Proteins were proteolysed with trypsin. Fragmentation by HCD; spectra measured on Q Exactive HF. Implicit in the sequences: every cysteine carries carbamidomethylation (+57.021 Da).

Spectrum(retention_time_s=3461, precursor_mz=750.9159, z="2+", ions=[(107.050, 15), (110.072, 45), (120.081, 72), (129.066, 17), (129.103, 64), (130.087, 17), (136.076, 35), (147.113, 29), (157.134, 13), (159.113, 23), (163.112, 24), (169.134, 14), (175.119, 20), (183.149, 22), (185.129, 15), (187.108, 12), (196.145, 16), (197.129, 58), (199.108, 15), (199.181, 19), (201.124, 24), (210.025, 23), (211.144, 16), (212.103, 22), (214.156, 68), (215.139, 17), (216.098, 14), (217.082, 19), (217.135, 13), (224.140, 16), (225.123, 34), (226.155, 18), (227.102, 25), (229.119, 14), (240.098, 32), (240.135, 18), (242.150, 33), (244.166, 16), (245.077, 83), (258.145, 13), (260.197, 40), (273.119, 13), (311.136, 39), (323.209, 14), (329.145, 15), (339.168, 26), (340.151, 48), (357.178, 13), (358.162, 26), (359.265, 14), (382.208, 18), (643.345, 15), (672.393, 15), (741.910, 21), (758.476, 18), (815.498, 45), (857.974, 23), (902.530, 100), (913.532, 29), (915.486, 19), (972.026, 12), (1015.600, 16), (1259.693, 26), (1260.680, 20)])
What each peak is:
- 147.113: y1
- 260.197: y2
- 359.265: y3
- 758.476: y8
- 815.498: y9
- 902.530: y10
- 1259.693: y13
- 242.150: b2
- 357.178: b3
- 129.103: y1-H2O
- 130.087: y1-NH3
- 224.140: b2-H2O
- 225.123: b2-NH3
- 339.168: b3-H2O
- 340.151: b3-NH3
- 214.156: a2
- 741.910: prec-H2O^2+
- 240.135: int. LSG-H2O
- 258.145: int. LSG
- 273.119: int. SGGA
- 358.162: int. LDE
Rank 1: QLDELSGGAISAVLK, probability 0.99
Calculated monoisotopic mass: 1499.8195 Da | Precursor error: -1.5 ppm | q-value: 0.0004 | Measured neutral mass: 1499.817 Da